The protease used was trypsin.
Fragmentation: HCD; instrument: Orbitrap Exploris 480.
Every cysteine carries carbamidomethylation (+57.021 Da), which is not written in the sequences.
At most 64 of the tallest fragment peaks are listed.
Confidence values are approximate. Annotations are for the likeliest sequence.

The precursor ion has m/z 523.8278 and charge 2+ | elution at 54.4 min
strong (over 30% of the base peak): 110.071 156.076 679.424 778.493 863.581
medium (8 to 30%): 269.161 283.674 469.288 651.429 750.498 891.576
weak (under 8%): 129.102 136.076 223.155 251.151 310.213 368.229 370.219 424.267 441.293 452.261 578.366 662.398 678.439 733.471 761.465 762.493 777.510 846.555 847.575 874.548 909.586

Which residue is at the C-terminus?
H = histidine.

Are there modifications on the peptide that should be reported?
Negative.

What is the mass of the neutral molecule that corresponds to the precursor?
1045.641 Da, found by subtracting 1.00728 from the m/z and multiplying the difference by 2.

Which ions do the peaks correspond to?
y1 156.076
y2 269.161
y3 368.229
y5 578.366
b3 370.219
b4 469.288
b5^2+ 283.674
b6 679.424
b7 778.493
b8 891.576
y2-H2O 251.151
b4-NH3 452.261
b6-NH3 662.398
b7-NH3 761.465
b8-NH3 874.548
a4 441.293
a6 651.429
a7 750.498
a8 863.581
internal-VPI 310.213
immonium H 110.071

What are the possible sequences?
{"RVNVPIVLH": "near certain"}

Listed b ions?
b3, b4, b5, b6, b7 and b8.

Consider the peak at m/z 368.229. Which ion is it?
The peak at m/z 368.229 belongs to y3, i.e. the last 3 residues (VLH), charge 1+.

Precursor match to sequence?
Theoretical m/z 523.8271; mass error +1.3 ppm.

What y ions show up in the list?
y1, y2, y3 and y5.